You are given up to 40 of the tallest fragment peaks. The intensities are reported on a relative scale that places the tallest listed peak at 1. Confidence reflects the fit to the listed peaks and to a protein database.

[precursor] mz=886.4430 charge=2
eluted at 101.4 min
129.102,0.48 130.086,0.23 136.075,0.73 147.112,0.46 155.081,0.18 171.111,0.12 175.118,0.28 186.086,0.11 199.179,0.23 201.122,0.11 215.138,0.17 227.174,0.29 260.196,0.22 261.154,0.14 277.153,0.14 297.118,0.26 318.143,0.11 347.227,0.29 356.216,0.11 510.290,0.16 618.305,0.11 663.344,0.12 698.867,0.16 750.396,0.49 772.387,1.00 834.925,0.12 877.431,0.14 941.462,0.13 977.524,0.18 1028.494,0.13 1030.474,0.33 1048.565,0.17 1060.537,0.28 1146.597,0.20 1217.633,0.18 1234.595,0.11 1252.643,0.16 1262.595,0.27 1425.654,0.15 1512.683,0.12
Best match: IDARNELESYAYSLK
Conf.: 99%
Alternative assignments: none in contention
Modifications: none; Formula: C78H122N20O27; Mass error: -4.2 ppm; Matched intensity: 51%; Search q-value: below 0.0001; Protein: Endoplasmic reticulum chaperone BIP (HSPA5, A0A671V0X6); Protein's organism: Sparus aurata; Neutral mass: 1770.871 Da; Order not shown by the fragments: I1-D2, A3-E8, Y10-A11
Ion assignments: 129.102 [y1-H2O+], 130.086 [y1-NH3+], 136.075 [Y immonium], 147.112 [y1+], 201.122 [a2+], 260.196 [y2+], 347.227 [y3+], 510.290 [y4+], 772.387 [y13++], 877.431 [precursor-H2O++], 941.462 [b8+], 1028.494 [b9+], 1234.595 [a11+], 1262.595 [b11+], 1425.654 [b12+], 1512.683 [b13+]

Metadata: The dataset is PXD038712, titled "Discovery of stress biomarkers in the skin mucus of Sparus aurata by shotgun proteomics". Organism(s): Sparus aurata. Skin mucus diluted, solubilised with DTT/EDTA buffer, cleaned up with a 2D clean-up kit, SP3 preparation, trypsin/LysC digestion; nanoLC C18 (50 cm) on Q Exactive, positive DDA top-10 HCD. Conditions of this sample: material: skin mucus; treatment: hypoxia. Enzyme: trypsin. The instrument used was Q Exactive.